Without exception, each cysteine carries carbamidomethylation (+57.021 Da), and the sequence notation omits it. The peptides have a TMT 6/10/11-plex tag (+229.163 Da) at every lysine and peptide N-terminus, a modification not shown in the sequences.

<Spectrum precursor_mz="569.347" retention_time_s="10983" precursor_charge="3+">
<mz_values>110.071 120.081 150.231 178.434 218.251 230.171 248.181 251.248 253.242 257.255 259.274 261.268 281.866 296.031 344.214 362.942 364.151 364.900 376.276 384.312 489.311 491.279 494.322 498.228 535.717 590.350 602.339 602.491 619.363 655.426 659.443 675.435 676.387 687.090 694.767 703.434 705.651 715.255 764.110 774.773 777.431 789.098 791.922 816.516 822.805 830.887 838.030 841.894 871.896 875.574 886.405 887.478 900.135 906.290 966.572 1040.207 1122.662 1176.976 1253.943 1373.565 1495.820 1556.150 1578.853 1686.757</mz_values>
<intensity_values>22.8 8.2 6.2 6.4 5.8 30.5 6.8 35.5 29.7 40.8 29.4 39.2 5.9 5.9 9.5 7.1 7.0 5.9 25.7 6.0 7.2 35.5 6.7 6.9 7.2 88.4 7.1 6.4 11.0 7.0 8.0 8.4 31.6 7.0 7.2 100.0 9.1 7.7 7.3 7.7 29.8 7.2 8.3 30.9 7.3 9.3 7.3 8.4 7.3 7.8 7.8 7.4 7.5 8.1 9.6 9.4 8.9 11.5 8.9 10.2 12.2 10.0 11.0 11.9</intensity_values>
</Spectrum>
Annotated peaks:
376.276	y1
619.363	y3
676.387	y4
777.431	y5
344.214	b1
491.279	b2
590.350	b3
703.434	b4
816.516	b5
602.339	y3-NH3
675.435	a4
120.081	imm F
230.171	cleaved tag
Interpretation: NFVLLLTGQDK
Probability correct: 99%
Alternative assignments: nothing close
Mods: only the fixed ones; Formula: C73[13C]8H134N16[15N]2O21; Protein match: Collagen, type VI, alpha (MGAL_10B022863, A0A8B6H779); Residues: 5242-5252; Protein's organism: Mytilus galloprovincialis; Order not fixed by the main ion series: Q9-D10

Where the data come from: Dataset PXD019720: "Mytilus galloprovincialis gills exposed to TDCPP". The origin of the sample is Mytilus galloprovincialis. Recorded for this sample: run type: fraction series; material: gills; mixed conditions: control, solvent control (acetone) and TDCPP 10 µg/L at 7 and 28 days; extract: high pH reversed-phase peptide fraction; fraction: fraction 8. Digestion was done with trypsin. Data were collected on LTQ Orbitrap Elite.